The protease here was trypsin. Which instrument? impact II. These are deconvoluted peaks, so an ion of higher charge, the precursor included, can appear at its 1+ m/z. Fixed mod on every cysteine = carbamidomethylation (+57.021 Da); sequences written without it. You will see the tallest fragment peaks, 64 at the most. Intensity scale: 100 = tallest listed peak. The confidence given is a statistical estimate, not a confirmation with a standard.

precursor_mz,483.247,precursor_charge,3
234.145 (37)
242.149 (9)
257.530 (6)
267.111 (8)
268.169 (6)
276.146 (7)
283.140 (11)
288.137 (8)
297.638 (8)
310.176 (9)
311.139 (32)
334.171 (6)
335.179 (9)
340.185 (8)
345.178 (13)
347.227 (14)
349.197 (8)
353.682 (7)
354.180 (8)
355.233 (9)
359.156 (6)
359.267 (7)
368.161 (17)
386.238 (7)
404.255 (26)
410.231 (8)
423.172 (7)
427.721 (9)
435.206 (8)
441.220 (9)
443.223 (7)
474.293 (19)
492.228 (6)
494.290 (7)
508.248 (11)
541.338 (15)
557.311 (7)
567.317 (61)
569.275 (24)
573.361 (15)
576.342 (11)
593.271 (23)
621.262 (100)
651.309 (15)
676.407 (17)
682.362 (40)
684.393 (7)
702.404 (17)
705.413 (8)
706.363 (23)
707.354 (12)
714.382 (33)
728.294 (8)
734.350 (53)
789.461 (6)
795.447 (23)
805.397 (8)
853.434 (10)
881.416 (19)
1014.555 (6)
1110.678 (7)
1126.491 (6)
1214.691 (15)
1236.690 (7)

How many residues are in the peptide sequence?
Residues: 12.

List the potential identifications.
#1 YRDGELFYGLSK	99%

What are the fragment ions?
234.145 -> y2, 311.139 -> b5^2+, 347.227 -> y3, 368.161 -> internal FYG, 386.238 -> y4-H2O, 404.255 -> y4, 435.206 -> b3, 492.228 -> b4, 567.317 -> y5, 593.271 -> a5, 621.262 -> b5, 651.309 -> b11^2+, 714.382 -> y6, 734.350 -> b6, 881.416 -> b7

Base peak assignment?
m/z 621.262 is b5: the first 5 residues (YRDGE), charge 1+.

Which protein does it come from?
Large ribosomal subunit protein mL41 (MRPL27, P36526), residues 24 to 35.

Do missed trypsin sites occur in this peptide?
1, located after R2.

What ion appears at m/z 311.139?
The annotation at m/z 311.139 is b5^2+, which stands for the first 5 residues (YRDGE), charge 2+.